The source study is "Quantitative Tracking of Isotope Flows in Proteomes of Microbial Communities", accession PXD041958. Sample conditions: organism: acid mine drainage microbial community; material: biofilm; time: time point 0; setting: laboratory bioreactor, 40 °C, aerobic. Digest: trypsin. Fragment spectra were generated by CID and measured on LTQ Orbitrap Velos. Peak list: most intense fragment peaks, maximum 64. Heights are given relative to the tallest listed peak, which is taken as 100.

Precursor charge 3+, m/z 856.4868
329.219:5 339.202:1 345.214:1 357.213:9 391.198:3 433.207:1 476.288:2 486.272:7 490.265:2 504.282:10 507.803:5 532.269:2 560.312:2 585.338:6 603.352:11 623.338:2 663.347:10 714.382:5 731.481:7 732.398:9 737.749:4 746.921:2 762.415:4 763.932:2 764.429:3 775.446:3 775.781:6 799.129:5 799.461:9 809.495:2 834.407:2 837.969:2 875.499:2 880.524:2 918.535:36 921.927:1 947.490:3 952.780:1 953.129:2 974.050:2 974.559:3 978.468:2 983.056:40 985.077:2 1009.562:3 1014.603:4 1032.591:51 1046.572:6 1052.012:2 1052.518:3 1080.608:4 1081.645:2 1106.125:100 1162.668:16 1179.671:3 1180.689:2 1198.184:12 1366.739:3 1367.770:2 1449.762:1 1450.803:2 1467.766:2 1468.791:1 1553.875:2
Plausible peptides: {"TAAIFVEPVLGEGGVIPADPVFLKK": "90%"}
Modified residues: none | Precursor error: -1.0 ppm | Explained intensity: 81% | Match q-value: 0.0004
Ions assigned: 329.22 [a4], 339.20 [b4-H2O], 357.21 [b4], 476.29 [a5], 486.27 [b5-H2O], 504.28 [b5], 507.80 [y9++], 585.34 [b6-H2O], 603.35 [b6], 714.38 [b7-H2O], 731.48 [y6], 732.40 [b7], 763.93 [y15++], 764.43 [y15++ isotope], 775.45 [y22+++], 775.78 [y22+++ isotope], 799.13 [y23+++], 799.46 [y23+++ isotope], 918.54 [y18++], 974.05 [y19-H2O++], 974.56 [y19-H2O++ isotope], 983.06 [y19++], 1014.60 [y9], 1032.59 [y20++], 1080.61 [b11-H2O], 1106.13 [y21++], 1162.67 [y22++], 1198.18 [y23++]